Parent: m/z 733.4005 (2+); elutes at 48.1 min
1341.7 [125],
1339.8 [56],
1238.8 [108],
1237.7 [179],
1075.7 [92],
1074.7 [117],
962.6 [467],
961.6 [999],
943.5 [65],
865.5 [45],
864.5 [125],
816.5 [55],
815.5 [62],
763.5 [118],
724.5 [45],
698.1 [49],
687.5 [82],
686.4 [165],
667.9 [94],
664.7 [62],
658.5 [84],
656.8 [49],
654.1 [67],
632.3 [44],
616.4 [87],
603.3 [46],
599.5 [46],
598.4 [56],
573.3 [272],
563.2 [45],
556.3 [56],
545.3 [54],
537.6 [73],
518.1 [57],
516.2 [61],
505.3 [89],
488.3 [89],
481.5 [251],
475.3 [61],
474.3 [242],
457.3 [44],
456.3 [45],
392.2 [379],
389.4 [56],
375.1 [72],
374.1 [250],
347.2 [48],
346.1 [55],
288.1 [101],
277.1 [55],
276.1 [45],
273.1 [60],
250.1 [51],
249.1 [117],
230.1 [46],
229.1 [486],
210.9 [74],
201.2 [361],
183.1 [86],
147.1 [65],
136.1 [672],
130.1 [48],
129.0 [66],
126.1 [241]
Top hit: EVYLPTFQVIEK
Certainty: 99%
Other possibilities: nothing close
Modifications: none; Elemental formula: C70H108N14O20; Monoisotopic mass: 1464.7864 Da; Share of listed intensity explained: 67%; Cleavages seen: 10 of 11; Source protein: Extracellular solute-binding protein family 1 (Ccel_2112, B8I424); Observed mass: 1464.786 Da; Specificity: one end was not made by the enzyme; Residues whose order the peaks leave open: E1-V2
Marked peaks:
1341.7 [125] ?,
1339.8 [56] ?,
1238.8 [108] y10+ iso1,
1237.7 [179] y10+,
1075.7 [92] y9+ iso1,
1074.7 [117] y9+,
962.6 [467] y8+ iso1,
961.6 [999] y8+,
943.5 [65] y8-H2O+,
865.5 [45] y7+ iso1,
864.5 [125] y7+,
816.5 [55] ?,
815.5 [62] ?,
763.5 [118] y6+,
724.5 [45] p-H2O++,
698.1 [49] ?,
687.5 [82] b6-NH3+ iso1,
686.4 [165] b6-NH3+,
667.9 [94] ?,
664.7 [62] ?,
658.5 [84] ?,
656.8 [49] ?,
654.1 [67] ?,
632.3 [44] ?,
616.4 [87] y5+,
603.3 [46] ?,
599.5 [46] ?,
598.4 [56] y5-H2O+,
573.3 [272] ?,
563.2 [45] ?,
556.3 [56] ?,
545.3 [54] ?,
537.6 [73] ?,
518.1 [57] ?,
516.2 [61] ?,
505.3 [89] b4+,
488.3 [89] y4+,
481.5 [251] y8++,
475.3 [61] ?,
474.3 [242] ?,
457.3 [44] ?,
456.3 [45] ?,
392.2 [379] b3+,
389.4 [56] y3+,
375.1 [72] b3-H2O+ iso1,
374.1 [250] b3-H2O+,
347.2 [48] ?,
346.1 [55] ?,
288.1 [101] ?,
277.1 [55] ?,
276.1 [45] y2+,
273.1 [60] ?,
250.1 [51] ?,
249.1 [117] ?,
230.1 [46] ?,
229.1 [486] b2+,
210.9 [74] ?,
201.2 [361] a2+,
183.1 [86] ?,
147.1 [65] y1+,
136.1 [672] Y immonium,
130.1 [48] ?,
129.0 [66] y1-H2O+,
126.1 [241] ?

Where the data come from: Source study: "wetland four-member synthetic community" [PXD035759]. The proteins underwent trypsin digestion. Run on LTQ Orbitrap Elite, fragmented with HCD. Fragment masses are of low resolution, good to about 0.5 m/z.